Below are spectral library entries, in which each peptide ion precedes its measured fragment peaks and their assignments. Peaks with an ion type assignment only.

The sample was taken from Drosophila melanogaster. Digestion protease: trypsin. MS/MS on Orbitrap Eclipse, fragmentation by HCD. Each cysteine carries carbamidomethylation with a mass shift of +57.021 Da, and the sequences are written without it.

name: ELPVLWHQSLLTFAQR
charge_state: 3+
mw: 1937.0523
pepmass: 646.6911
msms:
- [159.092, 108, "imm(W)"]
- [169.133, 456, "internal PV-CO"]
- [173.128, 74, "internal SL-CO"]
- [175.119, 146, "y1"]
- [183.150, 39, "internal LP-CO"]
- [185.165, 60, "internal VL-CO"]
- [197.128, 509, "internal PV"]
- [201.123, 71, "internal SL"]
- [211.144, 66, "internal LP"]
- [213.160, 39, "internal VL"]
- [215.139, 999, "a2"]
- [216.097, 49, "internal QS"]
- [225.123, 106, "b2-H2O"]
- [243.134, 104, "b2"]
- [266.126, 83, "internal HQ"]
- [303.180, 130, "y2"]
- [310.213, 207, "internal LPV"]
- [322.177, 99, "b3-H2O"]
- [324.146, 161, "internal WH"]
- [374.215, 198, "y3"]
- [421.244, 59, "b4-H2O"]
- [437.230, 98, "internal LWH"]
- [452.204, 48, "internal WHQ"]
- [496.292, 63, "internal PVLW"]
- [521.283, 340, "y4"]
- [565.290, 61, "internal LWHQ"]
- [565.982, 81, "y14 3+"]
- [600.828, 359, "y10 2+"]
- [622.331, 779, "y5"]
- [633.350, 163, "internal PVLWH"]
- [685.358, 138, "y11-NH3 2+"]
- [693.867, 217, "y11 2+"]
- [735.414, 544, "y6"]
- [741.405, 45, "y12-H2O 2+"]
- [741.901, 54, "y12-NH3 2+"]
- [750.410, 292, "y12 2+"]
- [761.407, 59, "internal PVLWHQ"]
- [799.943, 193, "y13 2+"]
- [839.960, 47, "y14-NH3 2+"]
- [848.473, 610, "y14 2+"]
- [935.530, 601, "y8"]
- [1045.578, 57, "y9-H2O"]
- [1046.564, 76, "y9-NH3"]
- [1063.588, 502, "y9"]
- [1072.555, 50, "b9-H2O"]
- [1200.645, 350, "y10"]
- [1386.726, 129, "y11"]
- [1499.811, 49, "y12"]
Confidence: high

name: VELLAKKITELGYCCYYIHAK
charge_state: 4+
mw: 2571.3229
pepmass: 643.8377
msms:
- [200.140, 196, "y2-H2O"]
- [201.124, 817, "a2"]
- [218.150, 240, "y2"]
- [229.119, 999, "b2"]
- [342.202, 384, "b3"]
- [355.209, 687, "y3"]
- [414.213, 240, "internal YIH"]
- [468.293, 461, "y4"]
- [486.953, 101, "b13 3+"]
- [487.288, 115, "b13 3+ 13C"]
- [557.745, 167, "y8 2+"]
- [631.357, 801, "y5"]
- [729.930, 148, "b13 2+"]
- [794.420, 576, "y6"]
- [954.450, 553, "y7"]
- [1114.481, 396, "y8"]
- [1334.566, 242, "y10"]
Confidence: high

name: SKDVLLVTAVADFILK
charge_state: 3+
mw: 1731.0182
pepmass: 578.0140
msms:
- [147.112, 238, "y1"]
- [260.197, 244, "y2"]
- [328.186, 159, "internal DVL"]
- [334.140, 232, "internal ADF"]
- [373.281, 113, "y3"]
- [419.754, 142, "b8-H2O 2+"]
- [441.274, 197, "internal DVLL"]
- [447.222, 99, "internal ADFI"]
- [520.348, 230, "y4"]
- [543.315, 408, "b5"]
- [635.375, 260, "y5"]
- [656.398, 751, "b6"]
- [706.414, 999, "y6"]
- [755.464, 327, "b7"]
- [805.483, 816, "y7"]
- [838.500, 157, "b8-H2O"]
- [876.519, 428, "y8"]
- [927.550, 149, "b9"]
- [977.565, 464, "y9"]
Confidence: high

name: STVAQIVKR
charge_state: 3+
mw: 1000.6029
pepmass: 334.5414
msms:
- [101.071, 201, "imm(Q)"]
- [112.087, 63, "imm(R-NH3)"]
- [143.118, 263, "internal VA-CO"]
- [158.092, 74, "y1-NH3"]
- [161.092, 384, "a2"]
- [171.076, 86, "b2-H2O"]
- [171.113, 162, "internal VA"]
- [172.108, 38, "internal AQ-CO"]
- [173.128, 503, "internal TV-CO"]
- [175.119, 737, "y1"]
- [183.113, 186, "internal TV-H2O"]
- [189.087, 188, "b2"]
- [200.103, 436, "internal AQ"]
- [201.123, 115, "internal TV"]
- [201.645, 36, "y3 2+"]
- [214.155, 68, "internal QI-CO"]
- [228.171, 64, "internal VK"]
- [242.150, 72, "internal QI"]
- [258.187, 39, "y4 2+"]
- [270.145, 57, "b3-H2O"]
- [286.188, 151, "y2-NH3"]
- [299.172, 110, "internal VAQ"]
- [303.214, 259, "y2"]
- [313.187, 93, "internal AQI"]
- [313.704, 302, "y5-NH3 2+"]
- [322.216, 74, "y5 2+"]
- [357.735, 249, "y6 2+"]
- [385.256, 124, "y3-NH3"]
- [402.283, 630, "y3"]
- [407.270, 31, "y7 2+"]
- [498.339, 58, "y4-NH3"]
- [515.366, 999, "y4"]
- [626.399, 182, "y5-NH3"]
- [643.424, 474, "y5"]
- [697.436, 96, "y6-NH3"]
- [714.461, 674, "y6"]
Confidence: high

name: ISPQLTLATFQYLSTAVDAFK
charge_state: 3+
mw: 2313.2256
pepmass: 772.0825
msms:
- [173.092, 64, "internal AT"]
- [173.128, 114, "a2"]
- [201.123, 90, "b2"]
- [226.118, 212, "internal PQ"]
- [276.133, 123, "internal FQ"]
- [286.140, 64, "internal AVD"]
- [339.202, 192, "internal PQL"]
- [365.219, 126, "y3"]
- [426.235, 168, "b4"]
- [480.246, 107, "y4"]
- [579.313, 163, "y5"]
- [612.818, 77, "y11-H2O 2+"]
- [640.367, 110, "b6"]
- [650.351, 205, "y6"]
- [735.437, 85, "b7-H2O"]
- [751.397, 233, "y7"]
- [820.419, 72, "y8-H2O"]
- [838.428, 999, "y8"]
- [907.522, 76, "b9-H2O"]
- [951.511, 496, "y9"]
- [1114.576, 358, "y10"]
- [1225.601, 102, "y11-NH3"]
Confidence: high